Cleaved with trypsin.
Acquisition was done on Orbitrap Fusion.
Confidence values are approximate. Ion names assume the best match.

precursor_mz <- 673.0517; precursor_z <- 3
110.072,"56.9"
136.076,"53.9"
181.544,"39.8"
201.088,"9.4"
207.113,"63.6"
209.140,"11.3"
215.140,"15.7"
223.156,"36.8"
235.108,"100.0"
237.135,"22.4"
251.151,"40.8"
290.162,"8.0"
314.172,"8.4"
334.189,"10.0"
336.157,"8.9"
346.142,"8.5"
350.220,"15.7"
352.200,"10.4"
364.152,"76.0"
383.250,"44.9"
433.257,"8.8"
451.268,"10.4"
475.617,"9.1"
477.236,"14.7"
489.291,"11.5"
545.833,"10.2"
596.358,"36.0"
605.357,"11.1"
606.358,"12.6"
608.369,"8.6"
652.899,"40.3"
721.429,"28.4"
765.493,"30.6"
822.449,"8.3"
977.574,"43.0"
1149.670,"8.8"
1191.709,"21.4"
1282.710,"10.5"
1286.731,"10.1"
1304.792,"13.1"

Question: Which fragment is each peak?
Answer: 110.072 = H immonium, 136.076 = Y immonium, 201.088 = internal AE, 207.113 = a2, 209.140 = internal VH-28, 215.140 = internal LT, 223.156 = internal HL-28, 235.108 = b2, 237.135 = internal VH, 251.151 = internal HL, 314.172 = internal AEI, 334.189 = internal HLT-18, 336.157 = a3, 346.142 = b3-18, 350.220 = internal IVH, 352.200 = internal HLT, 364.152 = b3, 383.250 = y4(2+), 451.268 = internal VHLT, 477.236 = b4, 489.291 = y6(2+), 545.833 = y7(2+), 596.358 = y8(2+), 652.899 = y9(2+), 721.429 = y10(2+), 765.493 = y4, 977.574 = y6, 1191.709 = y8, 1304.792 = y9

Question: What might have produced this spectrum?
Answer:
#1 YAEIVHLTLPDGTK[+304.2071]R (99%)

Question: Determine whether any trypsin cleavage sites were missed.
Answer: After K14; 1 in total.

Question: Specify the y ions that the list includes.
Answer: y4, y6, y7, y8, y9 and y10.